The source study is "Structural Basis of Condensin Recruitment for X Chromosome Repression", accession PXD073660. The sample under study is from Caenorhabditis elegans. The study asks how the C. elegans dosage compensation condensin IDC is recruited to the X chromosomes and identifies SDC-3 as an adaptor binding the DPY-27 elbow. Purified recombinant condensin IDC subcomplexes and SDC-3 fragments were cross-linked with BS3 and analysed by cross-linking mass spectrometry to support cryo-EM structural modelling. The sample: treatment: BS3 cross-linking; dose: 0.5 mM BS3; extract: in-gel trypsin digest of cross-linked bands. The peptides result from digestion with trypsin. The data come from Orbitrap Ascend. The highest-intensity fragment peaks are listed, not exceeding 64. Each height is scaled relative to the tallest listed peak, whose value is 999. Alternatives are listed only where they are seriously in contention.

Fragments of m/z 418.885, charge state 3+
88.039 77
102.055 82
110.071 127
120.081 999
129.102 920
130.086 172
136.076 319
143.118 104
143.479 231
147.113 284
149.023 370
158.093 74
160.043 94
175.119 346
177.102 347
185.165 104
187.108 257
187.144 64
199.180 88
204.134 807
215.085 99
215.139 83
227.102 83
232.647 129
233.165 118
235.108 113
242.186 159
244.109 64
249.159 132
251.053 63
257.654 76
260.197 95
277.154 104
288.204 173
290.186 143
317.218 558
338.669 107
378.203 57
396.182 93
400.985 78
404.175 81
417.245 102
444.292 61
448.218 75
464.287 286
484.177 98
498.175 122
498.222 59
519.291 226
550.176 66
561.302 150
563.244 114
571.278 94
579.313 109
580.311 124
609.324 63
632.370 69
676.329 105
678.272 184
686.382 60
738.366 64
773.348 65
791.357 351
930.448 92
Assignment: IKGFDDDFIK[Carbamidomethyl] [0.30]
Precursor neutral mass: 1253.633 Da
Marked peaks:
88.039  imm. D
120.081  imm. F
187.108  y1-NH3
204.134  y1
232.647  y3++
242.186  b2
317.218  y2
338.669  b6++
396.182  b7++
448.218  KGFD internal
464.287  y3
498.222  y8-H2O++
561.302  b5
571.278  y9++
579.313  y4
676.329  b6
773.348  b7-H2O
791.357  b7